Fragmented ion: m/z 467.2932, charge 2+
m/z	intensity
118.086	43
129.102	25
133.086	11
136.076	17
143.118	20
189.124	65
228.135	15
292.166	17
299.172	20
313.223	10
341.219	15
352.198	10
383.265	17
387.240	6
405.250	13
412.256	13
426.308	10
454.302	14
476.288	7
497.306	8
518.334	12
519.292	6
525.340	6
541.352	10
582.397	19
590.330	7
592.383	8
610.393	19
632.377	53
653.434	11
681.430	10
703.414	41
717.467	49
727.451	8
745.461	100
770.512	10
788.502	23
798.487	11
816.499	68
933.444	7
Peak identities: 118.086 -> y1 +V; 189.124 -> y2 +A; 770.512 -> y8; 292.166 -> b2 +YK; 405.250 -> b3 +L; 518.334 -> b4 +L; 632.377 -> b6 +GG; 745.461 -> b7 +L; 816.499 -> b8 +A; 341.219 -> y4-H2O; 387.240 -> b3-H2O; 727.451 -> b7-H2O; 798.487 -> b8-H2O; 717.467 -> a7; 788.502 -> a8; 228.135 -> internal LGG; 299.172 -> internal GGLA; 136.076 -> immonium Y
Best candidate: YKLLGGLAV
Confidence in the match: almost certain, 99%
Mods: none
Bond coverage: 7 of 8
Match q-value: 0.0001
From protein: Small ribosomal subunit protein uS3 (RPS3, P23396)

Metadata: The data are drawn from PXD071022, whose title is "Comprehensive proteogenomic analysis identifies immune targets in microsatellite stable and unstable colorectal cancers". Organism: Homo sapiens. These are peptides measured without any protease digest. Instrument used: Orbitrap Ascend.